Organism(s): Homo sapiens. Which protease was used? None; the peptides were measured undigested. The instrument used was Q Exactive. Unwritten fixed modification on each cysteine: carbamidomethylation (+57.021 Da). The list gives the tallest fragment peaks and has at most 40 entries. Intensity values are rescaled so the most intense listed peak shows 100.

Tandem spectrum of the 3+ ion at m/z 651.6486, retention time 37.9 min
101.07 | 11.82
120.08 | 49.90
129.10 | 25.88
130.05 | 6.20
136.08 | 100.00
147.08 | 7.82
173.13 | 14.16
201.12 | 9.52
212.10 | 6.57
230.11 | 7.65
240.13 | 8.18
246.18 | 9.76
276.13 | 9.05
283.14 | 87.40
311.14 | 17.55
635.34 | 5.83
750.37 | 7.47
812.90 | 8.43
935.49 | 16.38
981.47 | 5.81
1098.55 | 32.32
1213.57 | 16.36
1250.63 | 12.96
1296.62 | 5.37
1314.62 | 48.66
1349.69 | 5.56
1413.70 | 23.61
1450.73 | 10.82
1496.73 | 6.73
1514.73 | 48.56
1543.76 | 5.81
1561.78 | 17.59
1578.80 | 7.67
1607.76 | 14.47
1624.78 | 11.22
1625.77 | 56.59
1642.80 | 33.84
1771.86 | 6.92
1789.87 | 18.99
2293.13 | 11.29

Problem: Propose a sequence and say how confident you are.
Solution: YFQTVTDYGKDLM[Oxidation]EKV [0.99]

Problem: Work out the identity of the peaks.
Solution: 120.08 (imm. F) | 136.08 (imm. Y) | 173.13 (internal TV-CO) | 201.12 (internal TV) | 212.10 (internal QT-H2O) | 230.11 (internal QT) | 246.18 (y2) | 276.13 (internal FQ) | 283.14 (a2) | 311.14 (b2) | 635.34 (y5) | 750.37 (y6) | 812.90 (y14-H2O++) | 935.49 (y8) | 1098.55 (y9) | 1213.57 (y10) | 1250.63 (y11-CH4SO) | 1296.62 (y11-H2O) | 1314.62 (y11) | 1349.69 (y12-CH4SO) | 1413.70 (y12) | 1450.73 (y13-CH4SO) | 1496.73 (y13-H2O) | 1578.80 (y14-CH4SO) | 1624.78 (y14-H2O) | 1625.77 (y14-NH3) | 1642.80 (y14) | 1771.86 (y15-H2O) | 1789.87 (y15)

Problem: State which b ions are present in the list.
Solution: b2.

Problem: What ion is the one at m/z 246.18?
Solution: m/z 246.18 is y2: the last 2 residues (KV), charge 1+.

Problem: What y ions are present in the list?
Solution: y2, y5, y6, y8, y9, y10, y11, y12, y14 and y15.

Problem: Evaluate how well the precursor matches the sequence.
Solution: The theoretical value, m/z 651.6485, yields a relative error of +0.1 ppm.